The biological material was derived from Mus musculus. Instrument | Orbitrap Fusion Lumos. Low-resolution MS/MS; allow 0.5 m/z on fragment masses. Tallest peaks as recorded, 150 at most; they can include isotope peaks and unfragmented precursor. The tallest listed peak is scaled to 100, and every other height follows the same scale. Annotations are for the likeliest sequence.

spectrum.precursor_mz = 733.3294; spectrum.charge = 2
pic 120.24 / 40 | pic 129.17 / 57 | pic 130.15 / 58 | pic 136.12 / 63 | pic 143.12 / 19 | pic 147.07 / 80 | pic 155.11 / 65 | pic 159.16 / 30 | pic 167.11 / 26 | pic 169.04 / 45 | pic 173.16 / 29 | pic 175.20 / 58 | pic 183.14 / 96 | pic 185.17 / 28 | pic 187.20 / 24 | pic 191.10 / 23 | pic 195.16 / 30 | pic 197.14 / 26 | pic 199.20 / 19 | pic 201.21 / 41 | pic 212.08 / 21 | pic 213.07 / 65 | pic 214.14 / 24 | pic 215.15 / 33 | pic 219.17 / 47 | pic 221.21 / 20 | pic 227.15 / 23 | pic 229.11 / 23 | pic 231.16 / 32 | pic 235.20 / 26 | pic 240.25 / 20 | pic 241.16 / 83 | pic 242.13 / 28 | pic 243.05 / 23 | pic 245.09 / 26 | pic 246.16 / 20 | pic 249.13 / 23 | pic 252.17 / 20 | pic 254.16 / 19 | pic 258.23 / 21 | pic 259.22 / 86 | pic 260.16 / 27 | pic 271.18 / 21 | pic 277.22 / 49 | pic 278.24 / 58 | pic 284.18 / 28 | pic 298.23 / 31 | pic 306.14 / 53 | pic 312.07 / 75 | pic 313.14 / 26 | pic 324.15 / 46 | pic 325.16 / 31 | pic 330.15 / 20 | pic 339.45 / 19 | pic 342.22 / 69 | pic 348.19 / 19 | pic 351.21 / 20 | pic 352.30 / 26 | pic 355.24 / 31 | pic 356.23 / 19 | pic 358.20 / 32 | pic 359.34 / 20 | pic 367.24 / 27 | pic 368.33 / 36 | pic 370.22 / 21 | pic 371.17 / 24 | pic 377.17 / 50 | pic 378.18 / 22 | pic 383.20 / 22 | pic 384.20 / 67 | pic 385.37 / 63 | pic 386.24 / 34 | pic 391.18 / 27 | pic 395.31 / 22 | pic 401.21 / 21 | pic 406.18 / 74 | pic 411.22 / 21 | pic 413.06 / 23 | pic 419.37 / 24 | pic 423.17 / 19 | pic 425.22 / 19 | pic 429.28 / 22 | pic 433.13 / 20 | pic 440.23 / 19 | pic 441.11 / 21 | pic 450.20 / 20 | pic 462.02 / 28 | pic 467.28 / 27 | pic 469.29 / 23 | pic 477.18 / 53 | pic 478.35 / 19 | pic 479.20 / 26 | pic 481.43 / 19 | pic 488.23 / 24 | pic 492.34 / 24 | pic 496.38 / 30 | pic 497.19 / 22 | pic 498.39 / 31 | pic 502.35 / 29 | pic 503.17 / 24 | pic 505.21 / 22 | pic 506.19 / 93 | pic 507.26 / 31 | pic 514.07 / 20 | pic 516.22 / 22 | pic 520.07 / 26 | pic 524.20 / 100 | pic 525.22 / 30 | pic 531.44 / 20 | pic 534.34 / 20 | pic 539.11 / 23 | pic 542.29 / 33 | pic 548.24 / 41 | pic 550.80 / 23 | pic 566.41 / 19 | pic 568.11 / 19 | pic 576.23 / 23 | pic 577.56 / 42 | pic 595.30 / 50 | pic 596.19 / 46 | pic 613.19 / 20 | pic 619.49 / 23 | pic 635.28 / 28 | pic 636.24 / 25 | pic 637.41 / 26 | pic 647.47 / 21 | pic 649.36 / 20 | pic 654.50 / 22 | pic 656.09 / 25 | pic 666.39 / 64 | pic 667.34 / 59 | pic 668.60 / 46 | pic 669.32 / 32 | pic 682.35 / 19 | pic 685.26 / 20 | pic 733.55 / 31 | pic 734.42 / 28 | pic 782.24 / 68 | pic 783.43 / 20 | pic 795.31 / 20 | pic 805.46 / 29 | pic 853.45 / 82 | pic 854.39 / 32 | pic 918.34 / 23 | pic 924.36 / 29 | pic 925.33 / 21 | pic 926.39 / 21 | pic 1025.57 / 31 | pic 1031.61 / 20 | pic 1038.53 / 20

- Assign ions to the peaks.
  y1 147.07, y2 278.24, y3 377.17, y4 506.19, y5 635.28, y6 782.24, y7 853.45, y8 924.36, y9 1025.57, b2 183.14, b3 312.07, b4 441.11, b5 542.29, b6 613.19, b4-H2O 423.17, b5-H2O 524.20, a2 155.11, a3 284.18, a4 413.06, immonium F 120.24, y4 isotope 507.26, y6 isotope 783.43, y7 isotope 854.39, y8 isotope 925.33

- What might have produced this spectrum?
  #1 [Ammonia-loss]-QAEETAAFEEVMK: 0.99

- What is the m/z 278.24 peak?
  The ion y2 gives the peak at m/z 278.24; it corresponds to the last 2 residues (MK), charge 1+.

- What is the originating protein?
  CREB-regulated transcription coactivator 1 (Crtc1, Q68ED7), residues 21 to 33.